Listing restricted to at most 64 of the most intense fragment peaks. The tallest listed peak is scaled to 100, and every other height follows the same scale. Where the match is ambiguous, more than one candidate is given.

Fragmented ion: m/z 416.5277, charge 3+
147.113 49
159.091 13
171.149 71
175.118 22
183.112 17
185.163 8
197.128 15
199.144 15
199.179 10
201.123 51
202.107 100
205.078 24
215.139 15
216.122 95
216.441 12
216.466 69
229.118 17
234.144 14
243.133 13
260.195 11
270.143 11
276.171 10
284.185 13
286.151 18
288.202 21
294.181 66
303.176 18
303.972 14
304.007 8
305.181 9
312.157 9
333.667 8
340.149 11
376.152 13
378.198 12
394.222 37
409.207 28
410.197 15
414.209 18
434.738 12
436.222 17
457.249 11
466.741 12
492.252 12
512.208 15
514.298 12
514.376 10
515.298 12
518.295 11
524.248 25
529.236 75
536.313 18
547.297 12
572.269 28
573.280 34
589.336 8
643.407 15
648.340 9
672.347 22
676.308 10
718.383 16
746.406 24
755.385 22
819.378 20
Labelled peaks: 147.113 y1 +K | 294.181 y2 +F | 409.207 y3 +D | 572.269 y4 +Y | 286.151 b2 +RE | 414.209 b3 +Q | 529.236 b4 +D | 676.308 b5 +F | 276.171 y2-H2O | 512.208 b4-NH3
Peptide: REQDFYDFK
Chance of being right: 0.99
Formula: C57H78N14O18
Theoretical neutral mass: 1246.5619 Da
Intensity explained: 22%
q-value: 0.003
Protein: Glutathione peroxidase 7 (GPX7, A6QLY2)
Position in protein: 20-28
Taxon: Bos taurus
Order not fixed by the main ion series: R1-E2

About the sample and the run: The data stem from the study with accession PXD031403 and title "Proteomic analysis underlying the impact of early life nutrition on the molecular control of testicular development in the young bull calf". Origin (species): Bos taurus. Recorded for this sample: material: testes parenchyma. Peptides were produced with trypsin as the protease. Tandem mass spectra were obtained on Q Exactive by means of HCD fragmentation.